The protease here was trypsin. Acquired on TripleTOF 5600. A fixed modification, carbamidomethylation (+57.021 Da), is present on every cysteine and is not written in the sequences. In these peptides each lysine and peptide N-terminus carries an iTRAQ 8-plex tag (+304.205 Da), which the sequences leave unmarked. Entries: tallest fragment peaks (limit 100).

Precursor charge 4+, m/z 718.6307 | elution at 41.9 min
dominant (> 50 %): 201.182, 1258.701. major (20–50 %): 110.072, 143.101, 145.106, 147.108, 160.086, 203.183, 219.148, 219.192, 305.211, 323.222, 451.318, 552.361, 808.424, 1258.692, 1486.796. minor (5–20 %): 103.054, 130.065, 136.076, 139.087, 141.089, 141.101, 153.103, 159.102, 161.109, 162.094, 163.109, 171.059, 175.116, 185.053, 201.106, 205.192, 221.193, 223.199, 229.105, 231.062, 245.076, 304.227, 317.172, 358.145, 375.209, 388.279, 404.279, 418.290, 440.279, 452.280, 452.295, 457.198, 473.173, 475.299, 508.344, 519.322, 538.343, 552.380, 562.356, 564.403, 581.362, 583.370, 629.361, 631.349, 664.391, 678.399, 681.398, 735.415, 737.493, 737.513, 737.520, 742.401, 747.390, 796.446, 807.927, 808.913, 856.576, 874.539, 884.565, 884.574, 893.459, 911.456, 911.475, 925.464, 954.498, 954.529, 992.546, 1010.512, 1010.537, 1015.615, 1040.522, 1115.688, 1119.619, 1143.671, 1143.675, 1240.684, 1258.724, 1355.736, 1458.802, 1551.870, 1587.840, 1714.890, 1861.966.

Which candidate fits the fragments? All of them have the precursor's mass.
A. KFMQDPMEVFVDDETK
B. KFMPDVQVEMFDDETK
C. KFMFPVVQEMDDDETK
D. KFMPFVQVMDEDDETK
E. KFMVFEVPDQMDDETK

A, namely KFMQDPMEVFVDDETK. b and y ions matched in the spectrum: 16 for A, 8 for B, 8 for C, 9 for D and 8 for E.

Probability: 0.99
Assignments:
- 305.211: whole tag
- 451.318: y1
- 552.361: y2
- 664.391: y3-NH3
- 681.398: y3
- 737.513: b1
- 796.446: y4
- 808.424: b8 2+
- 856.576: a2
- 884.574: b2
- 893.459: y5-H2O
- 911.456: y5
- 1010.537: y6
- 1015.615: b3
- 1143.675: b4
- 1240.684: b5-H2O
- 1258.701: b5
- 1355.736: b6
- 1458.802: a7
- 1486.796: b7
- 1714.890: b9
- 1861.966: b10